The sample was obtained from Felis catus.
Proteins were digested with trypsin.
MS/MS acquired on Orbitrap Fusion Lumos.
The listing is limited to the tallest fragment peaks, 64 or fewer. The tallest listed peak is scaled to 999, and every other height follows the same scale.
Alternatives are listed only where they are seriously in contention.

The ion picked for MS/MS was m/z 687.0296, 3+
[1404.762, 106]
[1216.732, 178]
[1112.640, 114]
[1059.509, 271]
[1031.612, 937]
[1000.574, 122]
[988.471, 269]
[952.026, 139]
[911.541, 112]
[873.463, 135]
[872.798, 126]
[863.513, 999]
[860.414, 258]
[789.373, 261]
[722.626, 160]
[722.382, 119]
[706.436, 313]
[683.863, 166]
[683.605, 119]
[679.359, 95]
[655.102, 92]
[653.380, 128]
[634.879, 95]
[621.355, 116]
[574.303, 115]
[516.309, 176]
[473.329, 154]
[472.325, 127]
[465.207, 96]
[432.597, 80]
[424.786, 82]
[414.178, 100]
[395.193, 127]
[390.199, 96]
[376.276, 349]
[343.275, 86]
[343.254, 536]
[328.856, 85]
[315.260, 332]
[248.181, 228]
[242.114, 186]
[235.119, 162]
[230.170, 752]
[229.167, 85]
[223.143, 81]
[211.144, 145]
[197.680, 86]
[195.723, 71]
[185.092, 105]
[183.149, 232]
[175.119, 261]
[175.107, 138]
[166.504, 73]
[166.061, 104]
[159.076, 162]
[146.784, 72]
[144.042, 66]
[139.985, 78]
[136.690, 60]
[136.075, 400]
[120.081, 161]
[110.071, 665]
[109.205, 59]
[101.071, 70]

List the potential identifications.
(+229.16)-C(+57.02)EVNGAQAHPLFAFLR
Confidence: 99%
Not ruled out: nothing close

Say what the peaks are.
101.071: Imm-Q | 110.071: Imm-H | 120.081: Imm-F | 175.119: y1 | 230.170: cleaved tag | 390.199: b1 | 653.380: y5 | 789.373: b5 | 860.414: b6 | 863.513: y7 | 988.471: b7 | 1000.574: y8 | 1059.509: b8

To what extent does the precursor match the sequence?
By calculation the m/z is 687.0297, which means an error of -0.1 ppm.